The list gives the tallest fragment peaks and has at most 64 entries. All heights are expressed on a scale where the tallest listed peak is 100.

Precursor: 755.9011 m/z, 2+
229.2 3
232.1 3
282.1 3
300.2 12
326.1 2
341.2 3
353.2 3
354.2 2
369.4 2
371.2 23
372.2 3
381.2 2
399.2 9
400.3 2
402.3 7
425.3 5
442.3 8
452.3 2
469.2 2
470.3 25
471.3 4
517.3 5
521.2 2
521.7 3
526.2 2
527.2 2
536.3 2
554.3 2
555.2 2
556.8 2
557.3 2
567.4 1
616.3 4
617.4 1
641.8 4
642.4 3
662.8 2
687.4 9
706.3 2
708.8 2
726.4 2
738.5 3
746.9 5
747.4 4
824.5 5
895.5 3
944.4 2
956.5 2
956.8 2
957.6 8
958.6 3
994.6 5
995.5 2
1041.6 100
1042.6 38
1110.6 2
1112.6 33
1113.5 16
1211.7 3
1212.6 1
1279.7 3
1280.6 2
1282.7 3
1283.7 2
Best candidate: VEAVAPWAAVDGLGR
Estimated confidence: confident
Could also be: none
Modifications: none | Precursor error: -4.2 ppm | Intensity explained: 83% | Cleavages seen: 10 of 14 | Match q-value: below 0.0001 | From protein: pyridoxal 5'-phosphate synthase (glutamine hydrolyzing) (AB1Y20_006409, A0AB34J3V0) | Taxon: Prymnesium parvum | Observed mass: 1509.788 Da | Order not fixed by the main ion series: V1-E2, W7-A8, G12-L13, G14-R15
Fragment ions:
229.2 → b2
232.1 → y2
282.1 → b3-H2O
300.2 → b3
371.2 → a4
381.2 → b4-H2O
399.2 → b4
400.3 → b4+i
402.3 → y4
442.3 → a5
452.3 → b5-H2O
470.3 → b5
471.3 → b5+i
517.3 → y5
556.8 → y11²⁺
567.4 → b6
616.3 → y6
617.4 → y6+i
641.8 → y13²⁺
687.4 → y7
746.9 → parent-H2O²⁺
824.5 → b8
895.5 → b9
994.6 → b10
995.5 → b10+i
1041.6 → y10
1042.6 → y10+i
1112.6 → y11
1113.5 → y11+i
1211.7 → y12
1212.6 → y12+i
1279.7 → b13
1280.6 → b13+i
1282.7 → y13
1283.7 → y13+i

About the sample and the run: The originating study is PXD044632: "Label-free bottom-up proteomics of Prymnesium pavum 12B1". Sample origin: Prymnesium parvum. Enzymatic digestion was performed using trypsin. These are CID spectra acquired on Orbitrap Fusion. The fragment scans are low resolution (about ±0.5 m/z).